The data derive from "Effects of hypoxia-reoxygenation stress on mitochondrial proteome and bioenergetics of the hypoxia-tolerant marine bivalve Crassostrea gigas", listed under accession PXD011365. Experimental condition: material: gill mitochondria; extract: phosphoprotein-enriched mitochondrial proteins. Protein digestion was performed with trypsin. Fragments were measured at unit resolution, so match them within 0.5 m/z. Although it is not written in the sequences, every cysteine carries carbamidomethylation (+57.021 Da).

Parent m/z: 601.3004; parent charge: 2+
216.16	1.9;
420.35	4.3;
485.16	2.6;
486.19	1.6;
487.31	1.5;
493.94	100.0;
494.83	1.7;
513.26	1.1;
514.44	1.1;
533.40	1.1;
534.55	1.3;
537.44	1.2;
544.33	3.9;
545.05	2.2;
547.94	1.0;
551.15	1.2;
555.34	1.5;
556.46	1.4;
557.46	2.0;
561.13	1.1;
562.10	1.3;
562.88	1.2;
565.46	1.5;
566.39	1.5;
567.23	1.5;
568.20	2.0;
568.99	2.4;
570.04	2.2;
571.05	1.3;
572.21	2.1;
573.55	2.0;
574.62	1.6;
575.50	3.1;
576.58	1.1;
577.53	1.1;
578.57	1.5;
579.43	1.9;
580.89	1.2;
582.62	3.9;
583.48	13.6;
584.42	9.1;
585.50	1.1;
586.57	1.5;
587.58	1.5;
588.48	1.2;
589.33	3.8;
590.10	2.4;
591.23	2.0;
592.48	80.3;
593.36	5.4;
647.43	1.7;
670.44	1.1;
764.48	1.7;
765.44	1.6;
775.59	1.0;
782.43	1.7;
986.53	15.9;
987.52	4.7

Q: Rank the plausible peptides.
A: NTPNQNISTGR, 0.99

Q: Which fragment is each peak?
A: 420.35 y4 | 986.53 y9 | 493.94 y9++ | 544.33 y10++ | 592.48 precursor-H2O++ | 987.52 y9 iso1

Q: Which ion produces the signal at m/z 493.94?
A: Assignment for m/z 493.94: y9++, i.e. the last 9 residues (PNQNISTGR), charge 2+.

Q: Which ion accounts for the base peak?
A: At m/z 493.94 the ion is y9++, which denotes the last 9 residues (PNQNISTGR), charge 2+.

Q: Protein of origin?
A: Protein phosphatase 1 regulatory subunit 14B (A0A8W8I8F5), residues 18 to 28 (other genes whose proteins hold it: 1).